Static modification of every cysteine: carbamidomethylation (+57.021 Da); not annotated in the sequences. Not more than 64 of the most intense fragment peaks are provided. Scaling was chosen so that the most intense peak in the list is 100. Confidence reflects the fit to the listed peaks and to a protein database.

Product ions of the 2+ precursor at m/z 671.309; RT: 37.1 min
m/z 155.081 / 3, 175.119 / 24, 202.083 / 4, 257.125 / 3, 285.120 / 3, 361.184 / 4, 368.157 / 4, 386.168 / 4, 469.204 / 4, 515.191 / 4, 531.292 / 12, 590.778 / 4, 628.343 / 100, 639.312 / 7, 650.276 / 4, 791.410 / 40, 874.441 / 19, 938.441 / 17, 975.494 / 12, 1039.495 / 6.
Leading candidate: SGGTTM[Oxidation]YPGIADR - 50%; or SGGTTM[Oxidation]YPGLADR - 50%
The sequence fits with Ile and with Leu.
Assigned peaks (best match): 175.119 y1 +R, 361.184 y3 +AD, 531.292 y5 +GI, 628.343 y6 +P, 791.410 y7 +Y, 938.441 y8 +M[Oxidation], 1039.495 y9 +T, 202.083 b3 +SGG, 874.441 y8-CH4SO, 975.494 y9-CH4SO, 285.120 b4-H2O, 386.168 b5-H2O, 650.276 b7-CH4SO, 639.312 p-CH4SO++, 155.081 int(PG)

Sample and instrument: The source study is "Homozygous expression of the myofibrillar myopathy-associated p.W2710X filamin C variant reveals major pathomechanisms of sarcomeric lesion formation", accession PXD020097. Organism(s): Mus musculus. The sample: material: soleus muscle fiber sarcoplasm, laser-microdissected; extract: tryptic digest. The digestion used trypsin. MS used: Q Exactive.